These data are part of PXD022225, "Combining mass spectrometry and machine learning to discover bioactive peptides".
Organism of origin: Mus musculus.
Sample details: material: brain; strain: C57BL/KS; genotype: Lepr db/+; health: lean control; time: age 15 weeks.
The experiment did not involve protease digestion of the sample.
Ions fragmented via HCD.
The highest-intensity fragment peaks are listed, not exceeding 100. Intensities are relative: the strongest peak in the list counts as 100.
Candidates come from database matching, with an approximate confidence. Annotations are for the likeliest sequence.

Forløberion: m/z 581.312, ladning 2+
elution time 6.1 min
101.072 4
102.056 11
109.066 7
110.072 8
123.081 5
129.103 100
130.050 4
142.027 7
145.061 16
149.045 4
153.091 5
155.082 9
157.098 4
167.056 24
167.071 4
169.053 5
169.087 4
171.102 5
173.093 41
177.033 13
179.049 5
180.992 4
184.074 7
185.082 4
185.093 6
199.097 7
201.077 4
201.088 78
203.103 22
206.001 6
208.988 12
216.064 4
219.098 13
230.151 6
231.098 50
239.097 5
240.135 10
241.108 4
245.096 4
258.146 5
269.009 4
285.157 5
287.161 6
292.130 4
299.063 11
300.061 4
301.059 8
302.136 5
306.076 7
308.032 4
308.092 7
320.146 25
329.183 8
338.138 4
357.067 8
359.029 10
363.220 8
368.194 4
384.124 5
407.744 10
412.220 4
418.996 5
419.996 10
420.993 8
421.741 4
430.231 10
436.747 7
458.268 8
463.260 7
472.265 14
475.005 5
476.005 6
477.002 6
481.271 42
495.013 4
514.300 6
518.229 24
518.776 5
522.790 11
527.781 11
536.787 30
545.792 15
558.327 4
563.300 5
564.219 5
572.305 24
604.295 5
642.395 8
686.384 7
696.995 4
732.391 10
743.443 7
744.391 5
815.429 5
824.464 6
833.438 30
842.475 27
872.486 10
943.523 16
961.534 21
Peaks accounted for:
y_2 +EA	219.098
y_3 +T	320.146
y_6 +QGV	604.295
y_7 +K	732.391
y_8 +T	833.438
y_9 +K	961.534
y_9^2	481.271
y_10^2 +E	545.792
b_2 +AE	201.088
b_3 +K	329.183
b_4 +T	430.231
b_5 +K	558.327
b_6 +Q	686.384
b_8 +GV	842.475
b_8^2	421.741
b_9 +T	943.523
b_9^2	472.265
b_10^2 +E	536.787
y_3-H2O	302.136
y_8-H2O	815.429
b_4-H2O	412.220
b_8-H2O	824.464
b_9-H2O^2	463.260
b_10-H2O^2	527.781
a_2	173.093
precursor-H2O^2	572.305
int GV-CO	129.103
int GV	157.098
int TE-CO	203.103
int KT	230.151
int TE	231.098
int EK-H2O	240.135
int EK	258.146
int QGV	285.157
imm Q	101.072
imm E	102.056
Proposed peptides:
- AEKTKQGVTEA (prob. 99%)
Mods: none | Formula: C48H84N14O19 | Monoisotopic mass: 1160.6037 Da | Cleavages seen: 9 of 10 | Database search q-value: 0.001 | Protein's organism: Mus musculus | Observed mass: 1160.609 Da